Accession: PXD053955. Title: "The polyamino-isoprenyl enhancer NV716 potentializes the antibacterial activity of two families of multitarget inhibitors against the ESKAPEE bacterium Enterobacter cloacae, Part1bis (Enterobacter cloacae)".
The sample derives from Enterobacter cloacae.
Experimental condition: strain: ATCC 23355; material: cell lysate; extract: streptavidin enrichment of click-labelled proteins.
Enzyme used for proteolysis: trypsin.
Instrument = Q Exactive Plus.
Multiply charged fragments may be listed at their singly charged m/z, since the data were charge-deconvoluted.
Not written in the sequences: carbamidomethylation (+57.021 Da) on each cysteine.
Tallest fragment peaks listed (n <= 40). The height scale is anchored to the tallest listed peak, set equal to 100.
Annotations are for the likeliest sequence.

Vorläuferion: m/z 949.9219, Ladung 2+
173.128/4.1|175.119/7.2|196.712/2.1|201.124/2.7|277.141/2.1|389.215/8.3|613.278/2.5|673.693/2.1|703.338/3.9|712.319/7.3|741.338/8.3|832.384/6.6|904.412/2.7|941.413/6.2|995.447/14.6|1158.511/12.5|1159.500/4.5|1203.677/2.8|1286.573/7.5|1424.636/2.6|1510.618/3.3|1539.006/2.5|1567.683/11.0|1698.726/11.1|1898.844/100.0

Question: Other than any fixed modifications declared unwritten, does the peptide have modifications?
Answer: The answer is no.

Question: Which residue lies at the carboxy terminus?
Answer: R, arginine.

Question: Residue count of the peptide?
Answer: It contains 16 residues.

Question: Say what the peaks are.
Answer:
  173.128 a2
  175.119 y1
  201.124 b2
  389.215 y3
  613.278 b6
  703.338 y6
  712.319 y11²⁺
  741.338 b7
  832.384 y7
  941.413 precursor-NH3²⁺
  995.447 y8
  1158.511 y9
  1159.500 y9 isotope
  1286.573 y10
  1567.683 y13
  1698.726 y14
  1898.844 precursor

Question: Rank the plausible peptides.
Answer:
- SLMGSHQYYEQADVDR (confident, 99%)

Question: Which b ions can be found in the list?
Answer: b2, b6 and b7.